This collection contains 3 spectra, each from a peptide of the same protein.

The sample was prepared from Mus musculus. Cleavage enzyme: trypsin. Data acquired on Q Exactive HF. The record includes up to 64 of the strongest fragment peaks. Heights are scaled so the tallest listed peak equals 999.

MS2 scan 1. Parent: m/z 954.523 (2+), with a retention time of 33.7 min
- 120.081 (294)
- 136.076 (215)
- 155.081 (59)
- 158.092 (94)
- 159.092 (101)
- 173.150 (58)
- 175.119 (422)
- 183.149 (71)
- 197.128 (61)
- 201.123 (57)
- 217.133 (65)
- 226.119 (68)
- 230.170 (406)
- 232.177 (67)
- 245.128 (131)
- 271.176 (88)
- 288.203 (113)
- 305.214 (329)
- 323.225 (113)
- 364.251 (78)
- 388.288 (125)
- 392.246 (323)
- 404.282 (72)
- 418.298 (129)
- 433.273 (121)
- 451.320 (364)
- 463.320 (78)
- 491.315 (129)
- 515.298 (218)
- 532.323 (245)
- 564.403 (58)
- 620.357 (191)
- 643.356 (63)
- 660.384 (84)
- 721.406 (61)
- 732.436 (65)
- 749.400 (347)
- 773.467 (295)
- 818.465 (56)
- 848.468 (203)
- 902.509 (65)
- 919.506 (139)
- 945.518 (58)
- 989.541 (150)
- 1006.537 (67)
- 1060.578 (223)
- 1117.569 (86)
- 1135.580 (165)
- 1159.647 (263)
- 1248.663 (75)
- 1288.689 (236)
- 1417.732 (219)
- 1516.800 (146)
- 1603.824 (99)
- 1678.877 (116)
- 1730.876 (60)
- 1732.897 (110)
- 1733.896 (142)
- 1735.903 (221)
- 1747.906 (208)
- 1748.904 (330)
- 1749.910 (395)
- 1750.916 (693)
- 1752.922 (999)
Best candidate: [TMTpro]-SVEEVASEIQPFLR
Probability: 99%
Peak annotations:
175.119 → y_1
749.400 → b_4
305.214 → whole tag
392.246 → b_1
773.467 → y_6
120.081 → imm F
1159.647 → y_10
532.323 → y_4
1288.689 → y_11
1060.578 → y_9
1417.732 → y_12
515.298 → y_4-NH3
848.468 → b_5
620.357 → b_3
1135.580 → b_8
989.541 → y_8
1516.800 → y_13
919.506 → b_6
245.128 → internal-PF
491.315 → b_2
288.203 → y_2
1603.824 → b_12-NH3
158.092 → y_1-NH3
271.176 → y_2-NH3
1117.569 → b_8-H2O
660.384 → y_5
364.251 → a_1
463.320 → a_2
1248.663 → b_9
226.119 → internal-QP
1006.537 → b_7
902.509 → y_7
217.133 → internal-PF-CO
643.356 → y_5-NH3
721.406 → a_4
945.518 → parent-H2O^2

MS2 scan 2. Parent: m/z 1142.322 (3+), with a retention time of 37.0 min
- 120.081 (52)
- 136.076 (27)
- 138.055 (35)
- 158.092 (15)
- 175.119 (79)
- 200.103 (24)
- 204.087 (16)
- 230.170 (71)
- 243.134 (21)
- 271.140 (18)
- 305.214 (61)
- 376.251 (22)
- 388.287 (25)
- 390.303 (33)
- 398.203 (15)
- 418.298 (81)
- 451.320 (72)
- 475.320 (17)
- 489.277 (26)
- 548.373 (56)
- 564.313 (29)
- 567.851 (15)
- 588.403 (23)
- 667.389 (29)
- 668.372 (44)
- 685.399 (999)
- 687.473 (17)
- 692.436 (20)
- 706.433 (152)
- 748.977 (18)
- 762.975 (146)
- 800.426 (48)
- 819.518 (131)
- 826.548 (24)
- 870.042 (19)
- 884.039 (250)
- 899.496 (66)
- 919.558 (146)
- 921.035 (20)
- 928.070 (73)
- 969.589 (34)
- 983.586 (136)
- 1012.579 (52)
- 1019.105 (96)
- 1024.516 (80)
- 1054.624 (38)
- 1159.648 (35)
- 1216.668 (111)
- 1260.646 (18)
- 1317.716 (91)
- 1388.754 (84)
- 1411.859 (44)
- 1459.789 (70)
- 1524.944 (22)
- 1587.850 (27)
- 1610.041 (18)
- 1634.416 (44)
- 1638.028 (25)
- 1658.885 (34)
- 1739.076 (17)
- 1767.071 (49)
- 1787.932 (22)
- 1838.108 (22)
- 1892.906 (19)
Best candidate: [TMTpro]-IGLVRPGTALELLEAQAATGFIVDPVSNLR
Probability: 99%
Peak annotations:
685.399 → y_6
884.039 → b_14^2
706.433 → b_11^2
919.558 → b_15^2
762.975 → b_12^2
983.586 → b_16^2
819.518 → b_13^2
1216.668 → y_11
1019.105 → b_17^2
1317.716 → y_12
1388.754 → y_13
418.298 → b_1
175.119 → y_1
1459.789 → y_14
899.496 → y_8
305.214 → whole tag
120.081 → imm F
1012.579 → y_9
1767.071 → b_14
800.426 → y_7
668.372 → y_6-NH3
1411.859 → b_11
1054.624 → b_18^2
1159.648 → y_10
1658.885 → y_16
390.303 → a_1
667.389 → y_6-H2O
1587.850 → y_15
489.277 → y_4
1638.028 → b_13
826.548 → b_5-NH3
200.103 → internal-AQ
588.403 → b_3
1838.108 → b_15
1787.932 → y_17
1524.944 → b_12
243.134 → internal-LE
271.140 → internal-AQA
1610.041 → a_13
1739.076 → a_14
687.473 → b_4
475.320 → b_2
158.092 → y_1-NH3
398.203 → internal-PVSN

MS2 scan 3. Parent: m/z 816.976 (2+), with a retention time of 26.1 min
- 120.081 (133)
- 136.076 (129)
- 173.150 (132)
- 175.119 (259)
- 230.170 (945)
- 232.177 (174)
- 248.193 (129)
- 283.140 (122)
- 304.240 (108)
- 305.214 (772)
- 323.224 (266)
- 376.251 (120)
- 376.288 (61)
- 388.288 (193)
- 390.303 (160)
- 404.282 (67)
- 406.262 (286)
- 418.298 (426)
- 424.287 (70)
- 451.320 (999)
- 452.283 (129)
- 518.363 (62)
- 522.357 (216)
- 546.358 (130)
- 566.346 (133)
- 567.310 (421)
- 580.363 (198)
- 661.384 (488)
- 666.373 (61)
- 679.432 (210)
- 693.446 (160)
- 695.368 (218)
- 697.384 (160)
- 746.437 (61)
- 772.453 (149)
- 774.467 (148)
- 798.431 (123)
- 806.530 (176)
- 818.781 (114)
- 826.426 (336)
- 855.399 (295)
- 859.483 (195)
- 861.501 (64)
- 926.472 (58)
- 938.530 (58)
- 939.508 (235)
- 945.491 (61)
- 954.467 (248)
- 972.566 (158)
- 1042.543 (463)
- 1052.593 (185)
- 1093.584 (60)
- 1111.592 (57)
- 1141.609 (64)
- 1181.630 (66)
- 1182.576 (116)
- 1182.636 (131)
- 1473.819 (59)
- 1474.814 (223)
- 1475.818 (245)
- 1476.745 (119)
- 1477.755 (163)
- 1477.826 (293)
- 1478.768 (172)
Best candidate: [TMTpro]-LQDISSYAK[TMTpro]
Probability: 99%
Peak annotations:
451.320 → y_1
305.214 → whole tag
661.384 → b_3
418.298 → b_1
522.357 → y_2
859.483 → y_5
390.303 → a_1
972.566 → y_6
772.453 → y_4
774.467 → b_4
1182.636 → b_8
546.358 → b_2
136.076 → imm Y
861.501 → b_5
518.363 → a_2
1093.584 → b_7-H2O
1111.592 → b_7
Looks chimeric with: [TMTpro]-TYQEILEK[TMTpro] (2+), giving y_2 580.363, y_3 693.446, b_3 697.384, y_4 806.530, b_4 826.426, b_5 939.508, b_6 1052.593, b_7 1181.630

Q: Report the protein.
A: Desmoplakin (Dsp, E9Q557).